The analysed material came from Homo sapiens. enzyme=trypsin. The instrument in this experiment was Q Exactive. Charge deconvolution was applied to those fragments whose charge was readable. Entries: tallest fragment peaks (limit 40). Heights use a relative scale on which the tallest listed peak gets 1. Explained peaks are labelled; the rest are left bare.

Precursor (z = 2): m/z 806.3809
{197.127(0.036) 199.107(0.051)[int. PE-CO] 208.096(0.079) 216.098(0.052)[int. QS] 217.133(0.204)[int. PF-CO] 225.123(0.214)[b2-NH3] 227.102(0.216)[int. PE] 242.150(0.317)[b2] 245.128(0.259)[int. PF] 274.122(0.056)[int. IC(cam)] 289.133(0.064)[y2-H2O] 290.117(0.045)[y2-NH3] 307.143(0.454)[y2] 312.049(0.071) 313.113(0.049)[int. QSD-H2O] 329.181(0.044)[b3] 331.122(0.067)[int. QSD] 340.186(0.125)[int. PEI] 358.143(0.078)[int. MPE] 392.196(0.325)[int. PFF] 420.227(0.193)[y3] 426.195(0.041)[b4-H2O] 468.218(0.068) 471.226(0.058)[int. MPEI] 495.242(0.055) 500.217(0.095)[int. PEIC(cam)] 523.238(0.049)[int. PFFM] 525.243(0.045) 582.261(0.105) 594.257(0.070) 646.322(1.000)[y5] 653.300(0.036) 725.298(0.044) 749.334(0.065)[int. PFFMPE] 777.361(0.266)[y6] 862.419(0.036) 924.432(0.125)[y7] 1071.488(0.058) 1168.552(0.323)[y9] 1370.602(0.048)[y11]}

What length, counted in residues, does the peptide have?
Residue count: 13.

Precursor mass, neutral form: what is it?
1610.747 Da, from (m/z − 1.00728) × 2.

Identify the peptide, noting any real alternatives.
LQSDPFFMPEIC(cam)K
Reliability: 0.99

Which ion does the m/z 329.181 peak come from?
Peak at m/z 329.181, assigned b3: the first 3 residues (LQS), charge 1+.

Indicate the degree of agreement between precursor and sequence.
A theoretical m/z of 806.3809 puts the error at 0.0 ppm.